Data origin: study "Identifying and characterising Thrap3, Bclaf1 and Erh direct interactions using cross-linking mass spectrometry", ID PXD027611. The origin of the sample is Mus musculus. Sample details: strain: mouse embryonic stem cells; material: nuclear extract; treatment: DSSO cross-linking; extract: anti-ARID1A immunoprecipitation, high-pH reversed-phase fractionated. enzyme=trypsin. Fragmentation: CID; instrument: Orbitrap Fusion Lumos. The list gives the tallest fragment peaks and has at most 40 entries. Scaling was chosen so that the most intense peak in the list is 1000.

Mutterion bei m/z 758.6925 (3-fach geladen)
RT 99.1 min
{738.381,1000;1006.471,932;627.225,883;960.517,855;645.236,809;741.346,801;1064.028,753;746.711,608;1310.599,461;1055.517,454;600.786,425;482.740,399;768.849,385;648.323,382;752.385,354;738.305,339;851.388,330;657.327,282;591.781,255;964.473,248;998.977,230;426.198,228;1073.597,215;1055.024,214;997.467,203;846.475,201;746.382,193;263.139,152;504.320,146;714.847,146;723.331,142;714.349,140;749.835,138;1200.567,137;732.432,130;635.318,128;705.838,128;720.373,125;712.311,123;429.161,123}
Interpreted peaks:
ion	m/z
y7	738.381
b18²⁺	1006.471
y12	1310.599
b8²⁺	482.740
b13²⁺	768.849
b6	738.305
b7	851.388
b8	964.473
b7²⁺	426.198
b18-H2O²⁺	997.467
y2	263.139
y7-H2O	720.373
Sequence: HEDEQVLLDQNSQPPPPSPF
Reliability: fairly high, 85%
Precursor error: -1.9 ppm
Explained intensity: 34%
Bond coverage: 5 of 19
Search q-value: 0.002
Species: Mus musculus
Specificity: one end was not made by the enzyme
Stretches of unproven order: H1-V6, D9-Q13, P14-S18, P19-F20